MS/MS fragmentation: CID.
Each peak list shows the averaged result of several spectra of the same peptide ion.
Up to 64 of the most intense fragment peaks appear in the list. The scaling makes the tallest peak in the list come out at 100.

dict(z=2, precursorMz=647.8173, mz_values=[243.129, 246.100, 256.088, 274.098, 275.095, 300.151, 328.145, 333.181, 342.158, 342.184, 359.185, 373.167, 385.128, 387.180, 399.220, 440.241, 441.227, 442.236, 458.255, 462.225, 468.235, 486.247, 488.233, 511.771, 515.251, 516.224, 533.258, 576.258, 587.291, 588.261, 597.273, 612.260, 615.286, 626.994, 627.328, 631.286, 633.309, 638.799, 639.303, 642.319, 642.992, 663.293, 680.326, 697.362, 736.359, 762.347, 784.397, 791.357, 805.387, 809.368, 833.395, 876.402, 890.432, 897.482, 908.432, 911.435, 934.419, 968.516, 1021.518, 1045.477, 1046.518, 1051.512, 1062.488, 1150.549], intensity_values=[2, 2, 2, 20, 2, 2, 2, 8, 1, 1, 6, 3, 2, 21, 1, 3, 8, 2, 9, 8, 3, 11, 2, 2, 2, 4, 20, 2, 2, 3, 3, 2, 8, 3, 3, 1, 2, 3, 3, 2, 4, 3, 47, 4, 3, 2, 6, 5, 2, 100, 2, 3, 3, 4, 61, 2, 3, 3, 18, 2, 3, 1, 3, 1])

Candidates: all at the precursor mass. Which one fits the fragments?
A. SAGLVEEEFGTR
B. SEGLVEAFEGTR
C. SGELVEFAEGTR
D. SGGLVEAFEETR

It is C, SGELVEFAEGTR. Count of matched b and y ions: 1 for A, 11 for B, 14 for C and 2 for D.

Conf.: 99%
Identified fragments: 333.181 -> y3, 462.225 -> y4, 533.258 -> y5, 680.326 -> y6, 809.368 -> y7, 908.432 -> y8, 1021.518 -> y9, 1150.549 -> y10, 274.098 -> b3, 387.180 -> b4, 486.247 -> b5, 615.286 -> b6, 762.347 -> b7, 833.395 -> b8, 515.251 -> y5-H2O, 516.224 -> y5-NH3, 663.293 -> y6-NH3, 791.357 -> y7-H2O, 890.432 -> y8-H2O, 256.088 -> b3-H2O, 468.235 -> b5-H2O, 597.273 -> b6-H2O, 246.100 -> a3, 359.185 -> a4, 458.255 -> a5, 587.291 -> a6, 805.387 -> a8, 638.799 -> precursor-H2O++, 639.303 -> precursor-NH3++, 243.129 -> internal EL, 300.151 -> internal GEL, 399.220 -> internal GELV